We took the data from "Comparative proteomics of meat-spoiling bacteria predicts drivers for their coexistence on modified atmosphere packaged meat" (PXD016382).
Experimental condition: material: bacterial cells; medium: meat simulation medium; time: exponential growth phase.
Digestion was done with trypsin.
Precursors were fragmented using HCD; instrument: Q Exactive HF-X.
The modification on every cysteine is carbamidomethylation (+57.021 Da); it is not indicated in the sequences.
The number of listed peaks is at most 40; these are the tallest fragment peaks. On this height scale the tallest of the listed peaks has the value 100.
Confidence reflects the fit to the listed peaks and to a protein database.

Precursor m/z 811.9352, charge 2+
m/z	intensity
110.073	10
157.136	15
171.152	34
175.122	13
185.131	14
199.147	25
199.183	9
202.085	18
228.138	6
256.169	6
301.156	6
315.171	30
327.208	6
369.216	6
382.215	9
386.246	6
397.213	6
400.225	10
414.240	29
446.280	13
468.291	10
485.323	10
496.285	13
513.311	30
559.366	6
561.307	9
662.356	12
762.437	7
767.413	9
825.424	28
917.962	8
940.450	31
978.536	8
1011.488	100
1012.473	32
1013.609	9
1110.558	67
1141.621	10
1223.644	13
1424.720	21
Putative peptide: VVSNLVADYTSGLER (99%)
Modifications: none
Precursor mass error: +15.2 ppm
Explained intensity: 72%
Backbone bonds with an ion: 9 of 14
Organism: Brochothrix thermosphacta
Matched peaks:
- a2+, 171.152
- y1+, 175.122
- b2+, 199.147
- internal SN, 202.085
- internal NL, 228.138
- internal VSN, 301.156
- internal SNL, 315.171
- internal NLV, 327.208
- b4-H2O+, 382.215
- b4+, 400.225
- internal VSNL, 414.240
- b5-NH3+, 496.285
- b5+, 513.311
- y5+, 561.307
- y6+, 662.356
- y7+, 825.424
- y8+, 940.450
- y9+, 1011.488
- y10+, 1110.558
- y11+, 1223.644
- y13+, 1424.720